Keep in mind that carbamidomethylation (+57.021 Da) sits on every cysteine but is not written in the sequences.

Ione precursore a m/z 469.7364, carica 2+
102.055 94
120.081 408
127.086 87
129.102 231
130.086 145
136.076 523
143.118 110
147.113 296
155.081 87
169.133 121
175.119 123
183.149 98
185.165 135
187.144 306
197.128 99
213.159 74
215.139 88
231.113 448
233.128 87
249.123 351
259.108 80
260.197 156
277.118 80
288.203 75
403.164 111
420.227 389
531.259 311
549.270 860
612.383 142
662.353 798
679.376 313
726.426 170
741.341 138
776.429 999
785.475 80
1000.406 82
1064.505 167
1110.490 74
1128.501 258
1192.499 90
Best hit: EFIECLK [secure]
Modified residues: only the fixed ones
Matched intensity: 46%
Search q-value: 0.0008
Neutral mass: 937.458 Da
Stretches of unproven order: E1-F2
Annotation:
102.055 94 [a1]
120.081 408 [F immonium]
127.086 87 [?]
129.102 231 [y1-H2O]
130.086 145 [y1-NH3]
136.076 523 [?]
143.118 110 [?]
147.113 296 [y1]
155.081 87 [?]
169.133 121 [?]
175.119 123 [?]
183.149 98 [?]
185.165 135 [?]
187.144 306 [?]
197.128 99 [?]
213.159 74 [?]
215.139 88 [?]
231.113 448 [?]
233.128 87 [?]
249.123 351 [a2]
259.108 80 [b2-H2O]
260.197 156 [y2]
277.118 80 [b2]
288.203 75 [?]
403.164 111 [internal-IEC]
420.227 389 [y3]
531.259 311 [y4-H2O]
549.270 860 [y4]
612.383 142 [?]
662.353 798 [y5]
679.376 313 [?]
726.426 170 [?]
741.341 138 [?]
776.429 999 [?]
785.475 80 [?]
1000.406 82 [?]
1064.505 167 [?]
1110.490 74 [?]
1128.501 258 [?]
1192.499 90 [?]

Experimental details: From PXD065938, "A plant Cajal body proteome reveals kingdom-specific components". Taxon: Nicotiana benthamiana. Peptides were generated by digestion with trypsin. The software merged each recognised isotope cluster into one peak at charge 1.